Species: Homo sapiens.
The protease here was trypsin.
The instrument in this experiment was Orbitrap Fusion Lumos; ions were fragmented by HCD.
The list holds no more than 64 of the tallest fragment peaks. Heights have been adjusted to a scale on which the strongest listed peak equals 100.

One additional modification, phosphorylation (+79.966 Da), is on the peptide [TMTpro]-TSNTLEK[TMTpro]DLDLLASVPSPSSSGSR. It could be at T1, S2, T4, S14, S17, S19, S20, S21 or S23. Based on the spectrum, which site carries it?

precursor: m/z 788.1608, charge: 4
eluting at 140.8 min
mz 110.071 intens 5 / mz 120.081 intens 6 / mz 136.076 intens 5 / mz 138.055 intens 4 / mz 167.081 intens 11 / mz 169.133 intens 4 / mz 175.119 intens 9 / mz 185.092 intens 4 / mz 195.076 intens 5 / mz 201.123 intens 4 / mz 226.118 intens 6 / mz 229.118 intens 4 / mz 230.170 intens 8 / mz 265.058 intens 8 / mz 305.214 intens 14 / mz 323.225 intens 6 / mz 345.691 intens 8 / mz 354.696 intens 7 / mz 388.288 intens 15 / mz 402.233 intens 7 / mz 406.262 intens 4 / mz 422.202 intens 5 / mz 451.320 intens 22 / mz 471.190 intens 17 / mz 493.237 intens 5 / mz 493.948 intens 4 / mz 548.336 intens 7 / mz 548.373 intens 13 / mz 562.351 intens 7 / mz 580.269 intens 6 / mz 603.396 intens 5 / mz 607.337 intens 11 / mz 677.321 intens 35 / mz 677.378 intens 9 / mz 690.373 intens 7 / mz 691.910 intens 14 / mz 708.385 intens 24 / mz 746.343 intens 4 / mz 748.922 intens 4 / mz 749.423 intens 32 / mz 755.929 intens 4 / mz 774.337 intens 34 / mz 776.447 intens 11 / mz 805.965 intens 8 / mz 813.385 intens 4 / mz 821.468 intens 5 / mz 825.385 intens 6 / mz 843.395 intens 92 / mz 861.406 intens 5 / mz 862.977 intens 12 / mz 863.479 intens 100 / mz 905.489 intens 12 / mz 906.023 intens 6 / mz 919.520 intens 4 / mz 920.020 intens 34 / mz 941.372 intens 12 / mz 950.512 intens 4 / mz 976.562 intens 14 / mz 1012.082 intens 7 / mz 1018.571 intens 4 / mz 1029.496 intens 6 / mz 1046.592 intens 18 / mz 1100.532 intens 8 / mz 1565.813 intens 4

The site turns out to be S17: [TMTpro]-TSNTLEK[TMTpro]DLDLLASVPS[Phospho]PSSSGSR. ion(s): y6 at 580.269 and y7 at 677.321 | fits: S17 | does not fit: S19. y9^2 at 471.190 and y9 at 941.372: consistent with S17, not with S14. The ions y5 at 493.237, y6 at 580.269 and y7 at 677.321 fit S17 and not S20.

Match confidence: 99%
Matched peaks: internal PS-H2O at 167.081, y1 at 175.119, internal PS at 185.092, internal DL-CO at 201.123, internal DL at 229.118, internal PS[Phospho] at 265.058, tag ion at 305.214, b1 at 406.262, y9-H3PO4^2 at 422.202, y9^2 at 471.190, y5 at 493.237, internal K[TMTpro]D at 548.336, internal EK[TMTpro] at 562.351, y6 at 580.269, b3 at 607.337, y7 at 677.321, internal EK[TMTpro]D at 677.378, b4-H2O at 690.373, b7^2 at 691.910, b4 at 708.385, y8-H3PO4 at 746.343, b8^2 at 749.423, internal K[TMTpro]DLD at 776.447, b9^2 at 805.965, b5 at 821.468, y9-H3PO4 at 843.395, b10^2 at 863.479, b11^2 at 920.020, y9 at 941.372, b6 at 950.512, b12^2 at 976.562, b13^2 at 1012.082, y11-H3PO4 at 1029.496, b14-H2O^2 at 1046.592, y12-H3PO4 at 1100.532